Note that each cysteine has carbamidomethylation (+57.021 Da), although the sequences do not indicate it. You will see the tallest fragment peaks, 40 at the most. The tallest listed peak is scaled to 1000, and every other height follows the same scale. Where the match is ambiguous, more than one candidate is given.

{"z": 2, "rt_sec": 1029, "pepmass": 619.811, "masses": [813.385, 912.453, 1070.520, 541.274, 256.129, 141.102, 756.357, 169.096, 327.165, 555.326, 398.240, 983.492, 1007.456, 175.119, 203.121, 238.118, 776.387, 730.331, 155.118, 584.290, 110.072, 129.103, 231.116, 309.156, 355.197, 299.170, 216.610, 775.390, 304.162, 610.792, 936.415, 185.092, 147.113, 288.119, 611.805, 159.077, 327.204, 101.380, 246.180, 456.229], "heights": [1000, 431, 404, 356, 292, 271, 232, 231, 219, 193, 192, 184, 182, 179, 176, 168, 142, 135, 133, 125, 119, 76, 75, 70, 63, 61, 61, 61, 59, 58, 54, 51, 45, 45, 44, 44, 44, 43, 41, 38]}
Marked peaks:
288.119: y3 +PGD
541.274: y5 +PR
756.357: y7 +SQ
813.385: y8 +G
912.453: y9 +V
983.492: y10 +A
1070.520: y11 +S
584.290: y12²⁺ +P
169.096: b2 +AP
256.129: b3 +S
327.165: b4 +A
238.118: b3-H2O
309.156: b4-H2O
141.102: a2
299.170: a4
159.077: SA internal
185.092: PS internal
355.197: PSAV internal
Plausible peptides:
- APSAVGSQPRPGD - secure
Theoretical neutral mass: 1237.6051 Da | Cleavages seen: 8 of 12 | Species: Frankia alni | Order not fixed by the main ion series: S7-Q8, P9-R10, P11-D13

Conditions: The analysed material came from Frankia alni ACN14a. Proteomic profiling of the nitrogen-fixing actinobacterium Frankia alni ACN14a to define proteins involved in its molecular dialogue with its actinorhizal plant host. Experimental condition: strain: ACN14a. enzyme=trypsin. Instrument | Q Exactive.